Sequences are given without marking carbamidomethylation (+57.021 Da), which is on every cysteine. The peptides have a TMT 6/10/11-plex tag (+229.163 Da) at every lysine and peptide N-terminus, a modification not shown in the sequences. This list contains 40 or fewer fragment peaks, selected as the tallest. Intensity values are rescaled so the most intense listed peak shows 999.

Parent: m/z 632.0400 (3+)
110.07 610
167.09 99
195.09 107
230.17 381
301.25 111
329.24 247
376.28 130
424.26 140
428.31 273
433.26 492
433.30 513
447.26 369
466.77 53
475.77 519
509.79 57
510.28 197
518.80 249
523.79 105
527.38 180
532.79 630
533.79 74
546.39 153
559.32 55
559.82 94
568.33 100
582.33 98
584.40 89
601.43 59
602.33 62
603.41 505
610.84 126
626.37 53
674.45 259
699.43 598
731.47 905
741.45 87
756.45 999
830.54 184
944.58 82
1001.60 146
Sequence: VVVGDGHGNVGAGLGK (secure)
Modified residues: only the fixed ones
Error: +7.6 ppm
Share of listed intensity explained: 84%
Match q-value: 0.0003
From protein: Small ribosomal subunit protein uS5 (rpsE, B8G1Y3)
Residues the ladder does not order: none
Peak annotations: 110.07 = imm. H, 167.09 = internal-GH-CO, 195.09 = internal-GH, 230.17 = cleaved tag, 301.25 = a(1), 329.24 = b(1), 376.28 = y(1), 428.31 = b(2), 433.30 = y(2), 447.26 = b(7)++, 466.77 = b(8)-H2O++, 475.77 = b(8)++, 523.79 = b(9)-H2O++, 527.38 = b(3), 532.79 = b(9)++, 546.39 = y(3), 582.33 = b(10)++, 584.40 = b(4), 602.33 = b(11)-NH3++, 603.41 = y(4), 610.84 = b(11)++, 626.37 = precursor-NH3+++, 674.45 = y(5), 699.43 = b(5), 731.47 = y(6), 756.45 = b(6), 830.54 = y(7), 944.58 = y(8), 1001.60 = y(9)

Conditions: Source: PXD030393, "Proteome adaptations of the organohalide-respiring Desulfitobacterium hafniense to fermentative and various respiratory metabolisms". The analysed material came from Desulfitobacterium hafniense DCB-2. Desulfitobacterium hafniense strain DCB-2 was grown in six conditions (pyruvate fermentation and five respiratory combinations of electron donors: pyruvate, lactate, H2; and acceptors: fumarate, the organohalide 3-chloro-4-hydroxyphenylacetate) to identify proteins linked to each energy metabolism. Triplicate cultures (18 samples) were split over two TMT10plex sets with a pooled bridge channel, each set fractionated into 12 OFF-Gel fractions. Experimental condition: strain: DCB-2; material: cells; extract: OFF-Gel peptide fraction; fraction: 09. Proteins were cut into peptides with trypsin. Fragmentation was carried out by HCD, with Orbitrap Fusion Lumos as the instrument.